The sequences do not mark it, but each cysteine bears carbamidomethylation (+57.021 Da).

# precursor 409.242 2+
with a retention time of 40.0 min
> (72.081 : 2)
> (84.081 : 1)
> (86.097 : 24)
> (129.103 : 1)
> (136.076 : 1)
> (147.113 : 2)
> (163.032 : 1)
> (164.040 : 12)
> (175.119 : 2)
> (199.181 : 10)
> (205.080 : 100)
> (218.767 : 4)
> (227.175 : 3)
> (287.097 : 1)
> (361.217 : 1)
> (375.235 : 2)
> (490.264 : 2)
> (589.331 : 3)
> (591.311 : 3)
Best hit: LLTDISR
Match confidence: high, 98%
Modified residues: none
Elemental formula: C35H64N10O12
Cleavages seen: 4 of 6
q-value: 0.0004
Ions assigned: {"86.10": "immonium L/I", "175.12": "y1", "199.18": "a2", "227.18": "b2", "375.24": "y3", "490.26": "y4", "591.31": "y5"}

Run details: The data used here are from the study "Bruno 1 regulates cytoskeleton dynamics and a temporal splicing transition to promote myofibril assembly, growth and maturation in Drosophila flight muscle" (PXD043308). The sample material stems from Drosophila melanogaster. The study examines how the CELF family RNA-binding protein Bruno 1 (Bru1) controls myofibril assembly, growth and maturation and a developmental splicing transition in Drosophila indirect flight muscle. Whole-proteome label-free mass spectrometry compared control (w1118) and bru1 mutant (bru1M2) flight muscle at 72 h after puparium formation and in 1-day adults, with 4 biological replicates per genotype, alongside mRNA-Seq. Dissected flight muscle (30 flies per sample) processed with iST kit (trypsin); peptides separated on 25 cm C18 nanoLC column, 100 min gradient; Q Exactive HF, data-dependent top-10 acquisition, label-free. Digestion of the proteins employed trypsin. Spectra were recorded on Q Exactive HF using HCD fragmentation.